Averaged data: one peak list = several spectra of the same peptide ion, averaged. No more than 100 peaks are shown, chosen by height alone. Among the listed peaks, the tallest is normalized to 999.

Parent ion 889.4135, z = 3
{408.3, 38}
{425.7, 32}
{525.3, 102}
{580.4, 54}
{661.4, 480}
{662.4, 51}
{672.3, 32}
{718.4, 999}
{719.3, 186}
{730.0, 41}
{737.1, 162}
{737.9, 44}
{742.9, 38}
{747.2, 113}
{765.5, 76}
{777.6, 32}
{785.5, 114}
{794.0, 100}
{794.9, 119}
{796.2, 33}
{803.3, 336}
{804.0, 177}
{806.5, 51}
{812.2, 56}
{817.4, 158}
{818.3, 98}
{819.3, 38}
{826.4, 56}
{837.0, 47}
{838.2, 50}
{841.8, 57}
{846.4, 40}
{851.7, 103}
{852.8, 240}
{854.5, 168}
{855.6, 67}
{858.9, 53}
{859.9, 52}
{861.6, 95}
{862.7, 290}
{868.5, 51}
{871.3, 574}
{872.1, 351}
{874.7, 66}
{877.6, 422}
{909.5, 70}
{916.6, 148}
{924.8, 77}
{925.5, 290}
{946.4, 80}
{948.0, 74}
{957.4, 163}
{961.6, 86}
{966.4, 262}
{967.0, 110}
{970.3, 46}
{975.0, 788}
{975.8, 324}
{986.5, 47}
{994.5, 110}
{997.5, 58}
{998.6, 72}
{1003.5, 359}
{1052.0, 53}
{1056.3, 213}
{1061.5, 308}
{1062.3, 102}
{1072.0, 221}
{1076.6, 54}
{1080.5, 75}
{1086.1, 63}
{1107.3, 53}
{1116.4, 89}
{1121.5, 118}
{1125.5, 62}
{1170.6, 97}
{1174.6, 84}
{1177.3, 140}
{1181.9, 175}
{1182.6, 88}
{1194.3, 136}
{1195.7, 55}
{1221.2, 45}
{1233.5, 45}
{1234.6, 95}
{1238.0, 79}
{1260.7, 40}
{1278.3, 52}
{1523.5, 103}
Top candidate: GPTAVVM(+15.99)M(+15.99)NM(+15.99)GGPSNLDEVGPFLER
Reliability: 99%
Theoretical neutral mass: 2665.2186 Da
Matched intensity: 47%
Bond coverage: 16 of 24
Protein match: Ferrochelatase, mitochondrial (hem15, O59786)
Residues: 70-94
Order not fixed by the main ion series: G1-A4, M8-M10, P13-N15, E24-R25
Peak annotations: 408.3 b5-H2O | 525.3 b6 | 661.4 y5 | 662.4 y5 13C | 672.3 b7 | 718.4 y6 | 719.3 y6 13C | 737.1 y13^2 | 747.2 b15^2 | 765.5 y14^2 | 794.0 y15^2 | 803.3 b16^2 | 817.4 y7 | 818.3 y7 13C | 925.5 b18^2 | 946.4 y8 | 975.0 b19^2 | 994.5 b20-H2O^2 | 1003.5 b20^2 | 1052.0 b21^2 | 1061.5 y9 | 1062.3 y9 13C | 1080.5 b10 | 1116.4 b22-H2O^2 | 1121.5 y20^2 | 1125.5 b22^2 | 1170.6 y21^2 | 1174.6 y10 | 1181.9 b23^2 | 1194.3 b12

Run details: The sample originates from Schizosaccharomyces pombe. Fragmentation technique: CID. The fragment scans are low resolution (about ±0.5 m/z).